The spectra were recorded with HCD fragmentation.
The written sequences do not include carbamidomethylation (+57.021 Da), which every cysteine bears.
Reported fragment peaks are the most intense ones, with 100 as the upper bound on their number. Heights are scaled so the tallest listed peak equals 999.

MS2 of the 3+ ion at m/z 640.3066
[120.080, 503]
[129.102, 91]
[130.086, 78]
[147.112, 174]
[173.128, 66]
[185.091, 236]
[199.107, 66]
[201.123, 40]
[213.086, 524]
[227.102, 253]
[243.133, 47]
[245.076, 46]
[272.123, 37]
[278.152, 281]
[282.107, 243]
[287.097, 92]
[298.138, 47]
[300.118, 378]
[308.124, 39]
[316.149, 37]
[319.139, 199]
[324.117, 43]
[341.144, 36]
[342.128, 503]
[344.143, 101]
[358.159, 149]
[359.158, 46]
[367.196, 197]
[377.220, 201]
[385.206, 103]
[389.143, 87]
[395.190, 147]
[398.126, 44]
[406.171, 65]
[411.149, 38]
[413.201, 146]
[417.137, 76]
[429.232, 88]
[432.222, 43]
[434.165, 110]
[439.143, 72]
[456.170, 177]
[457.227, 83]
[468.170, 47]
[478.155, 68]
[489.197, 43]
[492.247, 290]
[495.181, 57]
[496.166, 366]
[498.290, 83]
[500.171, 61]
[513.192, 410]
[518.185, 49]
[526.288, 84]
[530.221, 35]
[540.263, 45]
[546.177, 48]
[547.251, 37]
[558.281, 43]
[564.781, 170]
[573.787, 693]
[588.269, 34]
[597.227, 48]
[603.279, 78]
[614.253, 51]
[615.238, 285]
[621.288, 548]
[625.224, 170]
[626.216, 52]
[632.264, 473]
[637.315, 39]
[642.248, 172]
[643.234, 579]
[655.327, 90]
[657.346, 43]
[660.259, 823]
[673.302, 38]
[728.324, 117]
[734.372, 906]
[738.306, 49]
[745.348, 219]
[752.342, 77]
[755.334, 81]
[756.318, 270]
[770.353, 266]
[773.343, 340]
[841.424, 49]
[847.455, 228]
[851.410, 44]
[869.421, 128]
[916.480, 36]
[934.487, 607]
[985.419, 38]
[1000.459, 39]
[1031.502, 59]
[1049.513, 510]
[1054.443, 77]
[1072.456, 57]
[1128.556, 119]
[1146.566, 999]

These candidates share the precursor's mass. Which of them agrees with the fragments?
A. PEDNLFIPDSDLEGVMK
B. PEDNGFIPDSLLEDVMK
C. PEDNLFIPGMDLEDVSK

Answer: B
Series b and y, matched ions: 6 for A, 19 for B and 4 for C.

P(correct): 99%
What each peak is: 120.080 = F immonium | 129.102 = y(1)-18 | 130.086 = y(1)-17 | 147.112 = y(1) | 173.128 = int. SL-28 | 185.091 = int. PD-28 | 199.107 = a(2) | 201.123 = int. SL | 213.086 = int. PD | 227.102 = b(2) | 243.133 = int. LE | 245.076 = int. ED | 278.152 = y(2) | 282.107 = int. PDS-18 | 287.097 = int. DNG | 298.138 = int. DSL-18 | 300.118 = int. PDS | 316.149 = int. DSL | 319.139 = int. NGF | 324.117 = b(3)-18 | 342.128 = b(3) | 344.143 = int. EDV | 358.159 = int. LED | 377.220 = y(3) | 413.201 = int. IPDS | 429.232 = int. DSLL | 432.222 = int. NGFI | 434.165 = int. DNGF | 439.143 = b(4)-17 | 456.170 = b(4) | 457.227 = int. LEDV | 492.247 = y(4) | 495.181 = b(5)-18 | 496.166 = b(5)-17 | 513.192 = b(5) | 526.288 = int. PDSLL | 564.781 = y(10)-18^2 | 573.787 = y(10)^2 | 603.279 = y(5)-18 | 621.288 = y(5) | 632.264 = a(6) | 642.248 = b(6)-18 | 643.234 = b(6)-17 | 655.327 = int. PDSLLE | 660.259 = b(6) | 734.372 = y(6) | 745.348 = a(7) | 755.334 = b(7)-18 | 756.318 = b(7)-17 | 773.343 = b(7) | 847.455 = y(7) | 916.480 = y(8)-18 | 934.487 = y(8) | 985.419 = b(9) | 1031.502 = y(9)-18 | 1049.513 = y(9) | 1054.443 = b(10)-18 | 1072.456 = b(10) | 1128.556 = y(10)-18 | 1146.566 = y(10)